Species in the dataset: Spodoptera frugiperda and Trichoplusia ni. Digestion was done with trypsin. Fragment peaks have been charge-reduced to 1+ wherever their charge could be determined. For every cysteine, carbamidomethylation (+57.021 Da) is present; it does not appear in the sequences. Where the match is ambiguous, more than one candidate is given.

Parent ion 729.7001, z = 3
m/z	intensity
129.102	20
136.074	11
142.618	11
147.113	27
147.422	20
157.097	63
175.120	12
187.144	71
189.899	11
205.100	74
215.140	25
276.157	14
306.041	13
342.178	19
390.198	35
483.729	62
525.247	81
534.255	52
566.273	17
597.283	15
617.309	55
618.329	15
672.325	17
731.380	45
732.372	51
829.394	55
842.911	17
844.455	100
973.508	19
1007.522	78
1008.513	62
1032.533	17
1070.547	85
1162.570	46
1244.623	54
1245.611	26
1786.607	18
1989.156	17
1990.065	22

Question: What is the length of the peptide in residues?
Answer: 18 residues long.

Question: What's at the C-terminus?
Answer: That is lysine (K).

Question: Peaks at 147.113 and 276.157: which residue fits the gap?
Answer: They sit 129.044 apart, and that matches glutamate (E) (residue mass 129.043).

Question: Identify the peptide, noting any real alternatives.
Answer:
1. TMDIRPN[Deamidated]HTIYINNLNEK (0.95)

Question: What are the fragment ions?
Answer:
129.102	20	y1-18
136.074	11	immonium Y
142.618	11	unassigned
147.113	27	y1
147.422	20	unassigned
157.097	63	unassigned
175.120	12	unassigned
187.144	71	internal TI-28
189.899	11	unassigned
205.100	74	a2
215.140	25	internal TI
276.157	14	y2
306.041	13	unassigned
342.178	19	internal INN
390.198	35	y3
483.729	62	b8^2+
525.247	81	b9-18^2+
534.255	52	b9^2+
566.273	17	unassigned
597.283	15	unassigned
617.309	55	b5
618.329	15	unassigned
672.325	17	b11^2+
731.380	45	y6
732.372	51	unassigned
829.394	55	b7
842.911	17	b14^2+
844.455	100	y7
973.508	19	unassigned
1007.522	78	y8
1008.513	62	unassigned
1032.533	17	unassigned
1070.547	85	unassigned
1162.570	46	b10-18
1244.623	54	unassigned
1245.611	26	unassigned
1786.607	18	unassigned
1989.156	17	unassigned
1990.065	22	unassigned

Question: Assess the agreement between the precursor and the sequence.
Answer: Theoretical m/z = 729.7003, thus error = -0.2 ppm.

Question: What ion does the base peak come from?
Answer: The peak at m/z 844.455 belongs to y7, i.e. the last 7 residues (INNLNEK), charge 1+.